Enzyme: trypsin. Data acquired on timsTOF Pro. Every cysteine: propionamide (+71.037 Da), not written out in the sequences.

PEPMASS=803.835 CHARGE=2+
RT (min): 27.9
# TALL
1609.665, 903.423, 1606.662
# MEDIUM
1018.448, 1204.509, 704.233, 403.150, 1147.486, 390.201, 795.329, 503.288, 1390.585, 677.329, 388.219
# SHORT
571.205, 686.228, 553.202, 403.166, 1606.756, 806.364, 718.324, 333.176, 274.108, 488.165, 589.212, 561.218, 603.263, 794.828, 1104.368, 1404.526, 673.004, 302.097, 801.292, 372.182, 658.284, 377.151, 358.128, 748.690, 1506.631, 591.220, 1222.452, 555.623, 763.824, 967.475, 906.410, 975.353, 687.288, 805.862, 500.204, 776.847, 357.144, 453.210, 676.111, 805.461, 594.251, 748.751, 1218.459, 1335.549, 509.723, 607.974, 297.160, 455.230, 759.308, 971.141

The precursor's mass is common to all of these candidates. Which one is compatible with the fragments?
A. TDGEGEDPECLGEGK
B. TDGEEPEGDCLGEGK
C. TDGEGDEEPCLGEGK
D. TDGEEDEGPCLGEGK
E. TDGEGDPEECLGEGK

A, sequence TDGEGEDPECLGEGK. Matches among the b and y ions: 17 for A, 9 for B, 12 for C, 9 for D and 12 for E.

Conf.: 99%
Fragment annotation: b3 = 274.108; int. DGE = 302.097; y3 = 333.176; y4-H2O = 372.182; y4 = 390.201; b4 = 403.150; y5 = 503.288; y9^2 = 509.723; a6 = 561.218; b6-H2O = 571.205; b6 = 589.212; y11-NH3^2 = 594.251; y12-H2O^2 = 658.284; y6 = 677.329; b7-H2O = 686.228; y13-NH3^2 = 687.288; b7 = 704.233; prec-H2O^2 = 794.828; prec-NH3^2 = 795.329; b8 = 801.292; y7 = 806.364; y8 = 903.423; y9 = 1018.448; b10 = 1104.368; y10 = 1147.486; y11 = 1204.509; y13 = 1390.585; prec = 1606.662